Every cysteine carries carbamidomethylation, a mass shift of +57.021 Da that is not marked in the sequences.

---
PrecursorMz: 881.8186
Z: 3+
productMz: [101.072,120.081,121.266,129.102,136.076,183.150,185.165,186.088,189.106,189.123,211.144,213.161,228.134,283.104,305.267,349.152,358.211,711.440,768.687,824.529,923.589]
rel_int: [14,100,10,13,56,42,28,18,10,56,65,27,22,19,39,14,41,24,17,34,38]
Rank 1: AGVIKEILVENGQAVEYGQPLFVIG
Probability correct: 60%
Lower-ranked matches: another sequence or form (40%)
Observed mass: 2642.434 Da
Identified fragments: 120.081 -> F immonium; 211.144 -> int PL; 136.076 -> Y immonium; 189.123 -> y_2; 183.150 -> int PL-CO; 358.211 -> int PLF; 923.589 -> b_9; 824.529 -> b_8; 185.165 -> int VI-CO; 213.161 -> int VI; 711.440 -> b_7; 228.134 -> b_3; 186.088 -> int GQ; 349.152 -> int YGQ; 101.072 -> a_2

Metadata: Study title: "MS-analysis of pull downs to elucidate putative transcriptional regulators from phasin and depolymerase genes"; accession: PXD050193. Species: Cupriavidus necator H16. Recorded for this sample: strain: Re2058/pCB113 (derived from H16); material: promoter pull-down eluate from crude protein extract; medium: mineral salts medium with canola oil and urea; treatment: promoter DNA pull-down. Proteolysis was carried out with trypsin. Data were collected on Q Exactive HF. Fragment m/z values are singly charged equivalents where a charge could be assigned, and as recorded otherwise.